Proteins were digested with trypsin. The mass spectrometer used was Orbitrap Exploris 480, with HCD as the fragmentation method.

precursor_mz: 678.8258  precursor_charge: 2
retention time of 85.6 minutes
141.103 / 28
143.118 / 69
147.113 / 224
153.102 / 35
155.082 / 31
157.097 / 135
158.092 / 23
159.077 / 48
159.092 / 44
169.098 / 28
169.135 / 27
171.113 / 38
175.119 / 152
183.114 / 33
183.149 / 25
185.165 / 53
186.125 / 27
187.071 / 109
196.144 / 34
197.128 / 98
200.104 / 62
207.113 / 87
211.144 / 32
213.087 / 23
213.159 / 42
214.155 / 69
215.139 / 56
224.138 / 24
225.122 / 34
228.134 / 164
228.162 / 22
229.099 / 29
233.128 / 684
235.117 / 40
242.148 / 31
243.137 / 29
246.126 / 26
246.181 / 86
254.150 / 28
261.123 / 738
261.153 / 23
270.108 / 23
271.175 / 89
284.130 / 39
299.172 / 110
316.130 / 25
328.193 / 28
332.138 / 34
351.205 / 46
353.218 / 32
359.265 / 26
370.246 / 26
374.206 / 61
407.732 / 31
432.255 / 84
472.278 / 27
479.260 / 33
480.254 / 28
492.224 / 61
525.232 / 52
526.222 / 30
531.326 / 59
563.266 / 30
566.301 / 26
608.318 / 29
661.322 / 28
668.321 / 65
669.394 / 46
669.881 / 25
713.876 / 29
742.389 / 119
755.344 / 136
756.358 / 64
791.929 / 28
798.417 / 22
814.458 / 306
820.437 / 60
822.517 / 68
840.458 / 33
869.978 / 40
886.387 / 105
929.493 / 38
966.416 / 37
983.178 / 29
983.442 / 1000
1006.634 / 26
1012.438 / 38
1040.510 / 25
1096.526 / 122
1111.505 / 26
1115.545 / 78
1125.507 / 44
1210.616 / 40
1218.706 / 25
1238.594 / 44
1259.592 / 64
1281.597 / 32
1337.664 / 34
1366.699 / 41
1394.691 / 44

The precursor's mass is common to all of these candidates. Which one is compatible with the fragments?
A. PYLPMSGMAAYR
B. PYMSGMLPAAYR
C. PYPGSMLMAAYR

Best fit: A
The matched b and y ions number 11 for A, 5 for B and 5 for C.

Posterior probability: 99%
Peak annotations:
ion	m/z
y1-NH3	158.09
y1	175.12
internal-LP-CO	183.15
internal-LP	211.14
internal-PM	229.10
a2	233.13
b2	261.12
internal-PMS	316.13
b3	374.21
y4	480.25
y9++	492.22
y6	668.32
y7	755.34
y8	886.39
y9-NH3	966.42
y9	983.44
y10	1096.53
y11	1259.59